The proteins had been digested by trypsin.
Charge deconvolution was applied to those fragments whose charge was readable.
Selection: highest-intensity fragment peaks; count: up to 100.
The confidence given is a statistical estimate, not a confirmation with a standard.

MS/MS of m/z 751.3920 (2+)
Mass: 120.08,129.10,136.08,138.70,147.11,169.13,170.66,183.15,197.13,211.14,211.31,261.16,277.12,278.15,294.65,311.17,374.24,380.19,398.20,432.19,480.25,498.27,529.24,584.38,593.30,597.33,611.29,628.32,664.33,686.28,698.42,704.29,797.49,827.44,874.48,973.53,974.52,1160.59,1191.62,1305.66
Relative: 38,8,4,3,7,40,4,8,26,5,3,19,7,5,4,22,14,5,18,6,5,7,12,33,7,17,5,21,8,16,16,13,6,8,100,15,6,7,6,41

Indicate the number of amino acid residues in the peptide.
14 residues long.

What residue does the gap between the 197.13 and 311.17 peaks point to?
Subtraction gives 114.04, which matches the residue mass of asparagine (N) (114.04).

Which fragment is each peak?
y(1)+ +K (147.11), y(2)+ +M (278.15), y(5)+ +SEV (593.30), y(6)+ +A (664.33), y(8)+ +PI (874.48), y(9)+ +V (973.53), y(11)+ +SM (1191.62), y(12)+ +N (1305.66), b(2)+ +PV (197.13), b(3)+ +N (311.17), b(4)+ +S (398.20), b(5)+ +M (529.24), b(6)+ +V (628.32), y(1)-H2O+ (129.10), b(4)-H2O+ (380.19), b(6)-NH3+ (611.29), a(2)+ (169.13), PI-CO internal (183.15), PI internal (211.14), VNSM internal (432.19), PIASEV internal (597.33)

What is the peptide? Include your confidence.
PVNSMVPIASEVMK (0.99)

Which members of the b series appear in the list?
b2, b3, b4, b5 and b6.

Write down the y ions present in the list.
y1, y2, y5, y6, y8, y9, y11 and y12.

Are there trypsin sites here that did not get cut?
Count: 0.